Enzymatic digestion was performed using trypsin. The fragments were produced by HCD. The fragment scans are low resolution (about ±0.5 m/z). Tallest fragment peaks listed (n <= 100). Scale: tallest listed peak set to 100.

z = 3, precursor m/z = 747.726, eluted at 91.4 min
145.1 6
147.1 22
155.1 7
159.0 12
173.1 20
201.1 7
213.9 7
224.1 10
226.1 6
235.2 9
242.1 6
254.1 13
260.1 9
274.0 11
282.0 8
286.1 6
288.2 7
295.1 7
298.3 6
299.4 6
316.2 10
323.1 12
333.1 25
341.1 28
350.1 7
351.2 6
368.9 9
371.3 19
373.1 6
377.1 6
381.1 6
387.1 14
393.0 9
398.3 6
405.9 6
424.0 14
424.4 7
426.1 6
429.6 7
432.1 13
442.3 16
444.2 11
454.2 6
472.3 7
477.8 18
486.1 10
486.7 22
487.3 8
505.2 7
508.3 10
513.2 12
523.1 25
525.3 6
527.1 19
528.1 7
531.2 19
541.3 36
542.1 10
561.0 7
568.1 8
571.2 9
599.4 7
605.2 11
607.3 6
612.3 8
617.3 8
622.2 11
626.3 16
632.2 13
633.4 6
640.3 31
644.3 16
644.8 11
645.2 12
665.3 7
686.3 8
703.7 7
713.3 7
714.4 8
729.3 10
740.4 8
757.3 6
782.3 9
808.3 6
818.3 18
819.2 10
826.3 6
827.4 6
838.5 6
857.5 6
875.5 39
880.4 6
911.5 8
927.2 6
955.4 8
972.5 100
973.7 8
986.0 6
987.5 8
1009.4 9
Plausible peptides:
1. ATVVC(cam)LISDFYPGSVTVVWK - 99%
Calculated monoisotopic mass: 2240.1551 Da
Matched intensity: 36%
Bonds covered: 11 of 19
Residues whose order the peaks leave open: A1-T2, C5-L6, S8-Y11, S14-V15, T16-V17
Explained peaks: a2 145.1 | y1 147.1 | b2-H2O 155.1 | W immonium 159.0 | b2 173.1 | b3-H2O 254.1 | y2 333.1 | b4 371.3 | y3 432.1 | b5-H2O or y4-H2O 513.2 | y4 or b5 531.2 | b6-H2O or b11-H2O++ 626.3 | y5 632.2 | b6 644.3 | y6-NH3 714.4 | b7 757.3 | y7 818.3 | y7 isotope 819.2 | y8-H2O 857.5 | y8 875.5 | y9-NH3 or b18++ 955.4 | y9 972.5 | y9 isotope 973.7